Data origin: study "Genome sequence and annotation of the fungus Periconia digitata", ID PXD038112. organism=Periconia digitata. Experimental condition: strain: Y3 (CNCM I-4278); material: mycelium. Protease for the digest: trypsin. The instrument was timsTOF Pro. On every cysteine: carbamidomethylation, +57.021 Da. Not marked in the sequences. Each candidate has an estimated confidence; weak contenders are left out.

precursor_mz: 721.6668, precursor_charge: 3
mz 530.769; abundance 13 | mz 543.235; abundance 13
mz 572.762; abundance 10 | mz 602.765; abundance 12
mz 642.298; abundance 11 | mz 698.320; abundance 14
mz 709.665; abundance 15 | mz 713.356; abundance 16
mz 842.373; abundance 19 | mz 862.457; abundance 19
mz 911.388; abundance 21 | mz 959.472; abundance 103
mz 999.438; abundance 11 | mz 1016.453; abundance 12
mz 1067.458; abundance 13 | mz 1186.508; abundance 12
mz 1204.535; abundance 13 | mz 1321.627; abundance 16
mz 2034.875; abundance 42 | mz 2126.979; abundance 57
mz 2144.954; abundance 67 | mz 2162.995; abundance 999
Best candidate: KEDTPAAESSSTPESANADKK
Estimated confidence: 0.90
Chemical formula: C87H143N25O39; Calculated monoisotopic mass: 2161.9975 Da; Precursor error: -8.7 ppm; Bonds covered: 7 of 20; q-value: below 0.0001; Source protein: AMP-activated protein kinase glycogen-binding domain-containing protein (PDIGIT_LOCUS15635, A0A9W4USU9); Precursor neutral mass: 2161.979 Da; Order not shown by the fragments: E2-A6, P13-K21
Fragment matches: y9+ 959.472; y10++ 530.769; y13+ 1321.627; y20+ 2034.875; b6+ 642.298; b7+ 713.356; b8+ 842.373; b10+ 1016.453; b12+ 1204.535; b12++ 602.765; b10-NH3+ 999.438; b11-H2O++ 543.235; b12-H2O+ 1186.508; precursor+ 2162.995